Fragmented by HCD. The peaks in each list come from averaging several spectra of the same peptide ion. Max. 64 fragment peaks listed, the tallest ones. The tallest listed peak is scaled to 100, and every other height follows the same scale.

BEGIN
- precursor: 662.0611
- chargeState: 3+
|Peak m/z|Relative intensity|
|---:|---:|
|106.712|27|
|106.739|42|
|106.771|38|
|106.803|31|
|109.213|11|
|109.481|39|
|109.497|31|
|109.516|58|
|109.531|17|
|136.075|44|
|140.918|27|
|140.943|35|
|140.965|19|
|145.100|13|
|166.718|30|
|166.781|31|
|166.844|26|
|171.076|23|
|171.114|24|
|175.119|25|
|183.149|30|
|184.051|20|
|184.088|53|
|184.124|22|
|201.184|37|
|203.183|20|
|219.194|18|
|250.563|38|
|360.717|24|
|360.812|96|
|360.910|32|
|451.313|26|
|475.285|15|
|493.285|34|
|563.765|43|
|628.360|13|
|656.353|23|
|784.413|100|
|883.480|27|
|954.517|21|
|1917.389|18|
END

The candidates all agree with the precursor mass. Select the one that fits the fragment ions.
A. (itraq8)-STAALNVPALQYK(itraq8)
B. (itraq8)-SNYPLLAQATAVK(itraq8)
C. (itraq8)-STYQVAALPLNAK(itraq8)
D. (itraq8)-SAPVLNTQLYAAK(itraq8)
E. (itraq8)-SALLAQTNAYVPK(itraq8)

(C)

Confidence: 99%
Peaks accounted for: 136.08 (imm. Y), 451.31 (y1), 475.29 (b2-H2O), 628.36 (a3), 656.35 (b3), 784.41 (b4), 883.48 (b5), 954.52 (b6)